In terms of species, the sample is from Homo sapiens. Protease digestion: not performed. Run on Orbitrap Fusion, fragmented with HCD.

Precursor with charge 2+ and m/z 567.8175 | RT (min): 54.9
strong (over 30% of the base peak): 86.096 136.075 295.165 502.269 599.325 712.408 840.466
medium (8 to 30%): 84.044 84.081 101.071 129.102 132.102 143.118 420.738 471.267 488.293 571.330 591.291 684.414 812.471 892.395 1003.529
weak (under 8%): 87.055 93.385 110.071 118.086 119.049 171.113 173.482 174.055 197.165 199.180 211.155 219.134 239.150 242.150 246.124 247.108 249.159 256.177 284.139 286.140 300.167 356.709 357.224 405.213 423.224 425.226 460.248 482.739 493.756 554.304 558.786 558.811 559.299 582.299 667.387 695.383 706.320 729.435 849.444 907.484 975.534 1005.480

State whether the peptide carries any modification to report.
Negative.

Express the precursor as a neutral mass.
1133.620 Da, found by subtracting 1.00728 from the m/z and multiplying the difference by 2.

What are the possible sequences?
RVTNQLQYL (prob. 99%)

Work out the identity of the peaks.
84.04 is imm(Q-17); 86.10 is imm(L/I); 87.06 is imm(N); 101.07 is imm(Q); 132.10 is y1; 136.08 is imm(Y); 239.15 is b2-17; 242.15 is internal QL; 256.18 is b2; 295.17 is y2; 300.17 is b5^2+; 356.71 is b6^2+; 357.22 is b3; 405.21 is y3-18; 420.74 is b7^2+; 423.22 is y3; 471.27 is b4; 493.76 is b8-17^2+; 502.27 is b8^2+; 558.81 is precursor-18^2+; 559.30 is precursor-17^2+; 571.33 is a5; 582.30 is b5-17; 599.33 is b5; 684.41 is a6; 695.38 is b6-17; 712.41 is b6; 812.47 is a7; 840.47 is b7; 975.53 is a8; 1003.53 is b8

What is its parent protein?
Bromodomain-containing protein 2 (BRD2, P25440), residues 74 to 82.

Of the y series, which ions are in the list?
y1, y2 and y3.